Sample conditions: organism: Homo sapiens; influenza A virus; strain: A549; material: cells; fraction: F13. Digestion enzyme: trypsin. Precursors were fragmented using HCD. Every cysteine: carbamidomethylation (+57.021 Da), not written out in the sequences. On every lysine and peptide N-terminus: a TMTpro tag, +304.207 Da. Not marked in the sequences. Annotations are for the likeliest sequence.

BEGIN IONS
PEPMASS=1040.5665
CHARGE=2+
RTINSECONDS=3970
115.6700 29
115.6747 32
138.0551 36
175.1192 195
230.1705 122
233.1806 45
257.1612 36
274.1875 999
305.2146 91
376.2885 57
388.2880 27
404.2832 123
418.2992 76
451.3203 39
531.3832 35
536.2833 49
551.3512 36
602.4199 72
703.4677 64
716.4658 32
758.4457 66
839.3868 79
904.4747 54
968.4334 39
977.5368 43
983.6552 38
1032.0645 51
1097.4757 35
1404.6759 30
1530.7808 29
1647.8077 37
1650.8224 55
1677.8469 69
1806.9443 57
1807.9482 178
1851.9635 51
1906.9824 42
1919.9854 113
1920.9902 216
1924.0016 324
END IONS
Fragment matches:
- y1, 175.1192
- y2, 274.1875
- y4, 536.2833
- y7, 839.3868
- y8, 968.4334
- y9, 1097.4757
- b1, 404.2832
- b2, 551.3512
- b3, 983.6552
- b10, 1806.9443
- y2-NH3, 257.1612
- a1, 376.2885
- tag ion, 305.2146
Leading candidate: VFKEESSEFDVR - 99%
Mods: only the fixed ones; Calculated mass: 2079.1134 Da; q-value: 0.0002; Organism: Homo sapiens; Neutral mass: 2079.118 Da